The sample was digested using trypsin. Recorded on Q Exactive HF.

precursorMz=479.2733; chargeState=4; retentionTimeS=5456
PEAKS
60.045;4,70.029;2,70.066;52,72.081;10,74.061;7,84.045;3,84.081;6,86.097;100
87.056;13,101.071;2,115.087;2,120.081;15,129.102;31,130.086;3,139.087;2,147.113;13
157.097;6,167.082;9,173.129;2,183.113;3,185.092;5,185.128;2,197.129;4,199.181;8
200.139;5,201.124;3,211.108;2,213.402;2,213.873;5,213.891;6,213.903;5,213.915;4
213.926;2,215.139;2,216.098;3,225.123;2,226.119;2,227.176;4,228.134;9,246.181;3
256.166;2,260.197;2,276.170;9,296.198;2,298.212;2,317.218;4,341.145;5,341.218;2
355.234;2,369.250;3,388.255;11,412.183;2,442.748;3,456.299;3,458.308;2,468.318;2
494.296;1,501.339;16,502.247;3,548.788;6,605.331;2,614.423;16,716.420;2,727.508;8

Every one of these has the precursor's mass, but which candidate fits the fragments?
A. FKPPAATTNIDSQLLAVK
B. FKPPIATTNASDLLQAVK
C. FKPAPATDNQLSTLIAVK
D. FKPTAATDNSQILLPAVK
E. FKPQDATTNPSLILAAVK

Answer: E

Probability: 99%
Peaks accounted for: 86.097 (imm. L/I); 70.066 (imm. P); 129.102 (y1-H2O); 501.339 (y5); 614.423 (y6); 120.081 (imm. F); 147.113 (y1); 87.056 (imm. N); 388.255 (y4); 72.081 (imm. V); 276.170 (b2); 167.082 (int PS-H2O); 199.181 (int LI-CO); 727.508 (y7); 74.061 (y1 2+); 84.081 (imm. K-NH3); 157.097 (int PS-CO); 185.092 (int PS); 341.145 (int PQD); 60.045 (imm. S); 317.218 (y3); 227.176 (int LI); 246.181 (y2); 130.086 (y1-NH3); 456.299 (y9 2+); 183.113 (int SL-H2O); 84.045 (imm. Q-NH3); 216.098 (int TN); 369.250 (int ILAA); 502.247 (b9 2+); 201.124 (int SL); 355.234 (int LAAV); 226.119 (int PQ); 173.129 (int SL-CO); 256.166 (int LAA); 185.128 (int LA); 412.183 (int PQDA); 298.212 (int ILA); 101.071 (imm. Q)